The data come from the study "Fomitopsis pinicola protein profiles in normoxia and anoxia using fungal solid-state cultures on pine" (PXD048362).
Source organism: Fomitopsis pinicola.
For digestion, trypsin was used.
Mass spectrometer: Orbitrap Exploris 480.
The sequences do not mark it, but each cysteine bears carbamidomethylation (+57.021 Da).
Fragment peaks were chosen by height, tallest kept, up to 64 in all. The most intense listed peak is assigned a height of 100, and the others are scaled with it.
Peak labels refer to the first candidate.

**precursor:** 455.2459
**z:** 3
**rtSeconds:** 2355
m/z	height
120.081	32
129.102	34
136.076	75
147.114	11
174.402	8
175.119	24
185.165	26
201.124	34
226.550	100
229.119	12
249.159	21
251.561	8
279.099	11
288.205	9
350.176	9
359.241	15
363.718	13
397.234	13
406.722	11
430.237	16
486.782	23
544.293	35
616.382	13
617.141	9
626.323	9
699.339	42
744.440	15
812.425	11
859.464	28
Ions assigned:
| m/z | ion |
|---|---|
| 175.119 | y_1 +R |
| 359.241 | y_3 +LA |
| 616.382 | y_5 +EK |
| 744.440 | y_6 +Q |
| 859.464 | y_7 +D |
| 430.237 | y_7(2+) |
| 486.782 | y_8(2+) +L |
| 544.293 | y_9(2+) +D |
| 363.718 | y_6-H2O(2+) |
| 249.159 | a_2 |
| 201.124 | DL-CO internal |
| 229.119 | DL internal |
| 279.099 | YD internal |
| 136.076 | imm Y |
Best hit: LYDLDQEKLAR
Probability correct: 99%
Formula: C60H98N16O20 | Monoisotopic mass: 1362.7143 Da | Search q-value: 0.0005 | Precursor neutral mass: 1362.716 Da | Order taken from the database: L1-Y2, E7-K8, L9-A10